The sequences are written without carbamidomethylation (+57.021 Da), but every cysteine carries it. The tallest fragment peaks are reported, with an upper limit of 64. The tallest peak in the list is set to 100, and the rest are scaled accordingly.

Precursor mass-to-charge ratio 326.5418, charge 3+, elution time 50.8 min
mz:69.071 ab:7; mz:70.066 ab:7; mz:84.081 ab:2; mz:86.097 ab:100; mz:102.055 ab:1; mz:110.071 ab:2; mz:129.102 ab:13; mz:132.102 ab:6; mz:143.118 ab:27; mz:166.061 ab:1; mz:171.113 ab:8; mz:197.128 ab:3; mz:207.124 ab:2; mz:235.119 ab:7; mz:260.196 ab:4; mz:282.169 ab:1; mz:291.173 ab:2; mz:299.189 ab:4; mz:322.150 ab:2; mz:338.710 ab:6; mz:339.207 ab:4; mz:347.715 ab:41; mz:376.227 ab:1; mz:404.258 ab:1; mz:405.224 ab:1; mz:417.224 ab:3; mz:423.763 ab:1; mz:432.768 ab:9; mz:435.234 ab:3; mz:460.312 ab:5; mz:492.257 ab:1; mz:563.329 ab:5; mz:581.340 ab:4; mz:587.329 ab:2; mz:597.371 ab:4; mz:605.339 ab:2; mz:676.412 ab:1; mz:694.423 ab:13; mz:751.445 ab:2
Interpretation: IGLPHSIKL [near certain]
PTMs: none
Chemical formula: C46H80N12O11
Calculated mass: 976.6070 Da
Precursor error: -3.5 ppm
Backbone bonds with an ion: 8 of 8
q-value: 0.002
Taxon: Homo sapiens
Interpreted peaks: {"132.102": "y1", "260.196": "y2", "460.312": "y4", "597.371": "y5", "299.189": "y5²⁺", "694.423": "y6", "347.715": "y6²⁺", "404.258": "y7²⁺", "432.768": "y8²⁺", "171.113": "b2", "605.339": "b6", "423.763": "b8²⁺", "676.412": "y6-H2O", "338.710": "y6-H2O²⁺", "587.329": "b6-H2O", "143.118": "a2", "207.124": "int. PH-CO", "235.119": "int. PH", "322.150": "int. PHS", "405.224": "int. GLPH", "435.234": "int. LPHS", "563.329": "int. PHSIK", "70.066": "imm. P", "84.081": "imm. K-NH3", "86.097": "imm. L/I", "110.071": "imm. H"}

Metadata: Sample species: Homo sapiens. The sample: strain: HEK293T; material: cells; genotype: FLAG-KAP1 overexpression. The proteins were cleaved with trypsin. Spectra were acquired by HCD fragmentation; the instrument was Q Exactive.